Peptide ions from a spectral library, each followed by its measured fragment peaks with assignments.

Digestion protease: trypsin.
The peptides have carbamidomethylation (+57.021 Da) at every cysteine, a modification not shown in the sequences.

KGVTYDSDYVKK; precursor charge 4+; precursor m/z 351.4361
119.049   72
120.081   88
129.066   67
129.102   458 [y1-H2O]
130.050   39
130.086   135 [y1-NH3]
136.076   999 [immonium Y]
147.113   205 [y1]
157.061   49
157.133   53
167.118   38
169.097   36 [b2-NH3]
175.072   114 [internal DS-CO]
185.056   41 [internal DS-H2O]
185.129   74
186.124   45 [b2]
197.129   340
203.066   59 [internal DS]
215.139   121
228.171   47 [internal VK]
240.134   43 [internal GVT-H2O]
251.103   65 [internal YD-CO]
257.197   56 [a3]
258.145   161 [internal GVT]
268.165   38 [b3-NH3]
275.208   104 [y2]
276.155   132
279.097   67 [internal YD]
285.192   82 [b3]
318.093   52 [internal DSD]
368.229   196 [b4-H2O]
370.200   53 [y6 2+]
374.277   43 [y3]
386.239   113 [b4]
389.239   113
427.716   42 [y7 2+]
460.276   294
537.341   81 [y4]
652.365   62 [y5]
739.400   37 [y6]
Estimated confidence: very strong, 99%

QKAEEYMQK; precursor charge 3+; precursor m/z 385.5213
84.050   84
84.084   111
86.102   84
104.051   87 [immonium M]
127.086   87
129.104   170
130.084   87 [y1-NH3]
136.076   228 [immonium Y]
147.111   77 [y1]
222.122   90
239.149   144 [b2-H2O]
240.124   80
240.138   101
258.143   164 [y2-NH3]
267.115   218
275.168   120 [y2]
289.126   80
293.160   87
295.098   77
351.169   200
378.189   164
379.524   205
406.207   365 [y3]
406.227   144
422.195   78
440.217   140
501.569   87
524.237   94
543.281   245
569.252   114 [b5-NH3]
569.262   90
569.274   630 [y4]
586.275   134 [b5]
600.284   114
656.361   99
698.310   83 [y5]
732.332   127
898.402   83
1138.516   295
1154.565   999
Estimated confidence: very strong, 99%

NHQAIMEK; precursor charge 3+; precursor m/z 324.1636
69.070   82
70.029   39
70.065   36
72.081   87
74.060   40 [y1 2+]
84.045   85 [immonium E-H2O]
84.081   460 [immonium K-NH3]
86.097   999 [immonium L/I]
87.044   39
101.060   64
102.055   51 [immonium E]
104.053   120 [immonium M]
106.032   63
110.071   196 [immonium H]
120.081   134
129.102   266 [y1-H2O]
130.086   196 [y1-NH3]
147.113   288 [y1]
149.024   40
160.608   41
167.082   58
188.074   50
191.972   109
195.075   80
209.983   71
233.095   77 [internal ME-CO]
235.083   62 [b2-NH3]
240.134   47
252.109   277 [b2]
258.144   149 [y2-H2O]
261.090   42 [internal ME]
276.155   104 [y2]
341.192   38
348.682   42
363.142   56 [b3-NH3]
365.155   69
380.167   240 [b3]
407.196   214 [y3]
434.177   84 [b4-NH3]
451.204   215 [b4]
Estimated confidence: very strong, 99%

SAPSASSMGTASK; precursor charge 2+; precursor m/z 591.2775
84.081   125 [immonium K-NH3]
86.096   140
120.081   46
129.102   184 [y1-H2O]
131.082   268 [a2]
147.113   152 [y1]
149.023   78
157.097   245 [internal PS-CO]
159.077   184 [b2]
167.082   76 [internal PS-H2O]
178.053   56
185.093   271 [internal PS]
212.104   134
234.145   175 [y2]
238.119   210 [b3-H2O]
256.128   146 [b3]
305.184   53 [y3]
325.149   54 [b4-H2O]
325.189   46
341.162   67 [y7 2+]
343.162   45 [b4]
403.717   187
432.740   49
463.245   103 [y5]
464.293   47
467.766   49
468.260   50
476.771   150
478.264   72
503.238   65 [y11-H2O 2+]
512.242   999 [y11 2+]
574.297   60
575.281   53
681.325   189 [y7]
768.355   251 [y8]
839.393   316 [y9]
915.952   47
926.425   519 [y10]
1023.472   74 [y11]
1173.253   47
Estimated confidence: very strong, 99%